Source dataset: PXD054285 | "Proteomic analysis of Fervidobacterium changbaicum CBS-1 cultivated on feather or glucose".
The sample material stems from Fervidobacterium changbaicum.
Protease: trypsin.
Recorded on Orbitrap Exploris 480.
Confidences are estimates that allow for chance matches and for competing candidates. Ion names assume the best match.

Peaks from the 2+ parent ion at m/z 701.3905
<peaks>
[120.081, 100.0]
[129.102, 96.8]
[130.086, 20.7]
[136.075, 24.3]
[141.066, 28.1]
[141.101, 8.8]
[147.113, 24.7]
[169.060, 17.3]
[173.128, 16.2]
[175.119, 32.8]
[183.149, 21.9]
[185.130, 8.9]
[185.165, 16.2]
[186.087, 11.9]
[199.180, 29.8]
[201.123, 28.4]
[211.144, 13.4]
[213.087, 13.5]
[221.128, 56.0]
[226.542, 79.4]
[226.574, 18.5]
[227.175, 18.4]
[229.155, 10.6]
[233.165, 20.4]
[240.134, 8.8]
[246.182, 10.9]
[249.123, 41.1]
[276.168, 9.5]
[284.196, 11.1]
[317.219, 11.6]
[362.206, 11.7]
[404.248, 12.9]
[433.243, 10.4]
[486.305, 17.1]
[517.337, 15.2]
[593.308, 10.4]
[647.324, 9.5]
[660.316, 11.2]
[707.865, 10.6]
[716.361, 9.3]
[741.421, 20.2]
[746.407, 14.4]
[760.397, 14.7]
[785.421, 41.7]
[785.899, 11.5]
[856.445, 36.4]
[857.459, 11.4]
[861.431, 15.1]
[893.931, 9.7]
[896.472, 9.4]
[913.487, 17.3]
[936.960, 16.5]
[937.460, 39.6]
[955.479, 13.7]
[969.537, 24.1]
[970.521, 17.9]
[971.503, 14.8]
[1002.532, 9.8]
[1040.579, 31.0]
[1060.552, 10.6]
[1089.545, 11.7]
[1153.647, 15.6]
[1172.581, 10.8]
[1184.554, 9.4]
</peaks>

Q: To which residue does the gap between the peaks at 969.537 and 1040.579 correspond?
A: The observed gap, 71.042, agrees with the residue mass of alanine (A), 71.037.

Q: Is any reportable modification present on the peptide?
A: Modifications to report: none.

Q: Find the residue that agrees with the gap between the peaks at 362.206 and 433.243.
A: The match is alanine (A): gap 71.037, residue mass 71.037.

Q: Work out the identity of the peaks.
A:
175.119 y1 +R
741.421 y6
856.445 y7 +D
969.537 y8 +I
1040.579 y9 +A
1153.647 y10 +I
249.123 b2 +TF
362.206 b3 +I
433.243 b4 +A
221.128 a2
120.081 immonium F

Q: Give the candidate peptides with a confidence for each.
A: TFIAIDINPEIR (99%)